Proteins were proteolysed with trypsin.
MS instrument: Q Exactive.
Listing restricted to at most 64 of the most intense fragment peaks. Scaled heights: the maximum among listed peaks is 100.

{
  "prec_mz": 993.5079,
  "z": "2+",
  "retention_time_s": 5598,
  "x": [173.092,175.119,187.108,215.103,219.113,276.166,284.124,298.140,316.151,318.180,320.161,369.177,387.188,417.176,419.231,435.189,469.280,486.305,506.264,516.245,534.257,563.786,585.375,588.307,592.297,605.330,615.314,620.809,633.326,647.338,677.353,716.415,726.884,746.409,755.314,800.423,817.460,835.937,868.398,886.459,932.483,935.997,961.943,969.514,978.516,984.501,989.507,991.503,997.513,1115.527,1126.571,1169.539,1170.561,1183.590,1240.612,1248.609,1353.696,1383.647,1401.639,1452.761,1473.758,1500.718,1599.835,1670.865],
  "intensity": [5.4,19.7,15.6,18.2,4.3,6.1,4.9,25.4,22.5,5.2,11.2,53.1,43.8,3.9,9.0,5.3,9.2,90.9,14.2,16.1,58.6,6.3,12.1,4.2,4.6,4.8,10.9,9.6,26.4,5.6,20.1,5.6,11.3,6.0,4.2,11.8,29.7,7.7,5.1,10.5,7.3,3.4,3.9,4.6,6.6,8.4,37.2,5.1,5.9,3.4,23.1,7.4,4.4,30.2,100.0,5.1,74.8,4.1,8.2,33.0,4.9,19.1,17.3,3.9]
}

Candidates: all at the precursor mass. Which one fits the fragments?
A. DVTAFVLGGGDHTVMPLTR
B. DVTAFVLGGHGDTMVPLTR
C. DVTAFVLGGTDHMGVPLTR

Best fit: B

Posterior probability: 0.99
Marked peaks: 1240.61 is y12, 486.31 is y4, 1353.70 is y13, 534.26 is b5, 369.18 is b4-H2O, 387.19 is b4, 989.51 is y9, 1452.76 is y14, 1183.59 is y11, 817.46 is y7, 633.33 is b6, 298.14 is b3-H2O, 1126.57 is y10, 316.15 is b3, 677.35 is y13(2+), 175.12 is y1, 1500.72 is b15, 215.10 is b2, 1599.84 is y15, 516.25 is b5-H2O, 187.11 is a2, 506.26 is a5, 585.38 is y5, 800.42 is y15(2+), 726.88 is y14(2+), 320.16 is internal TAF, 615.31 is b6-H2O, 886.46 is y17(2+), 620.81 is y12(2+), 469.28 is y4-NH3, 419.23 is internal VTAF, 984.50 is parent-H2O(2+), 1401.64 is b14, 835.94 is y16(2+), 932.48 is y8, 563.79 is y10(2+), 276.17 is y2, 746.41 is b7, 997.51 is b10, 716.42 is y6, 173.09 is internal TA, 318.18 is internal AFV, 605.33 is a6, 592.30 is y11(2+), 969.51 is a10, 219.11 is internal AF, 1383.65 is b14-H2O, 1670.87 is y16, 936.00 is y18(2+)